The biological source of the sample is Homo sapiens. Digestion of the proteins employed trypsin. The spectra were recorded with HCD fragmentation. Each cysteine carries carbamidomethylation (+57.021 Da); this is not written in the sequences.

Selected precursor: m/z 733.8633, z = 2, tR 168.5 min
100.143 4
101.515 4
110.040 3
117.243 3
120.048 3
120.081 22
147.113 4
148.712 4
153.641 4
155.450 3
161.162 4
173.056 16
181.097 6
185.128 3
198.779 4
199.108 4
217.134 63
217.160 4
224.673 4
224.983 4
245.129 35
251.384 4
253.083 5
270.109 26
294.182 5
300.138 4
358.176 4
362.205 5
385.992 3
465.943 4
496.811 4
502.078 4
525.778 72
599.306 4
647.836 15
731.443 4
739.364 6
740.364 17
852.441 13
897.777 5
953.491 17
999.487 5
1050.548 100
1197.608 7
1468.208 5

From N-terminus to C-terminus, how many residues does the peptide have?
Length: 12 residues.

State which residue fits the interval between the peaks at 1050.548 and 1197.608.
The gap is 147.060, which matches phenylalanine (F), residue mass 147.068.

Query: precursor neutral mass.
Neutral mass = 2 × (m/z − 1.00728) = 1465.712 Da.

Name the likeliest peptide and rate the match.
(+43.01)-EPFPTIYVDSQK [high, 99%]

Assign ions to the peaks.
Imm-F 120.081
y1 147.113
b1 173.056
int(PT-H2O) 181.097
int(PT) 199.108
int(PF-CO) 217.134
int(PF) 245.129
b2 270.109
y3 362.205
y9^2 525.778
y10^2 599.306
y11^2 647.836
y6 739.364
y7 852.441
y8 953.491
y9 1050.548
y10 1197.608